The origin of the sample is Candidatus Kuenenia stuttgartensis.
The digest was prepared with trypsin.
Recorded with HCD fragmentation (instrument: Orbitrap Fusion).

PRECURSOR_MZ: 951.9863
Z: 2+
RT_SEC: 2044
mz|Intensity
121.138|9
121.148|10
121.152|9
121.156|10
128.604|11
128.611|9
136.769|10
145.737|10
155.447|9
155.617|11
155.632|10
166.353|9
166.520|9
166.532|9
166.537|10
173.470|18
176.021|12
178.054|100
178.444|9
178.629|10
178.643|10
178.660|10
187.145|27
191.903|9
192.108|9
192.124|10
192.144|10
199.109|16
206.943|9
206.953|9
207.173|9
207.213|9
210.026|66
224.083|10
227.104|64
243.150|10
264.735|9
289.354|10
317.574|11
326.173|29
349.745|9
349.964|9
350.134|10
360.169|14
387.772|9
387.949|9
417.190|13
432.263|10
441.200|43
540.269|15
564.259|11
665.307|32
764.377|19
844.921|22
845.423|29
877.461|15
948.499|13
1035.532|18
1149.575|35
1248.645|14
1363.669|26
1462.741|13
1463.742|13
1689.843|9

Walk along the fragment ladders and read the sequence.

Charge 2+ and m/z 951.9863 put the neutral mass of the precursor at 1901.958 Da.

y series, C-terminal residue first, counted from water plus a proton (19.018):
y(n) 360.169: +341.151 = a stretch that the mass alone does not identify
y(n) 417.190: +57.021 = G
y(n) 564.259: +147.069 = F
y(n) 665.307: +101.048 = T
y(n) 764.377: +99.070 = V
y(n) 877.461: +113.084 = L/I
y(n) 948.499: +71.038 = A
y(n) 1035.532: +87.033 = S
y(n) 1149.575: +114.043 = N
y(n) 1248.645: +99.070 = V
y(n) 1363.669: +115.024 = D
y(n) 1462.741: +99.072 = V
Step from the last y ion to MH+: 440.22 = a stretch that the mass alone does not identify

That gives (440.22 Da)VDVNSALVTFG(341.151 Da); these steps do not settle the rest. Read L as L or I.

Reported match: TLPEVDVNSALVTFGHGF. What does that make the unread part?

Gap 440.22 -> TLPE (440.227)
Gap 341.151 -> HGF (341.149)
The peptide's calculated mass is 1901.952 Da.

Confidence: 0.99
Fragment matches: a2 187.145, int. PEV 326.173, y3 360.169, y4 417.190, int. PEVD 441.200, int. PEVDV 540.269, y5 564.259, y6 665.307, y7 764.377, y16++ 844.921, y16++ 13C 845.423, y8 877.461, y9 948.499, y10 1035.532, y11 1149.575, y12 1248.645, y13 1363.669, y14 1462.741, y14 13C 1463.742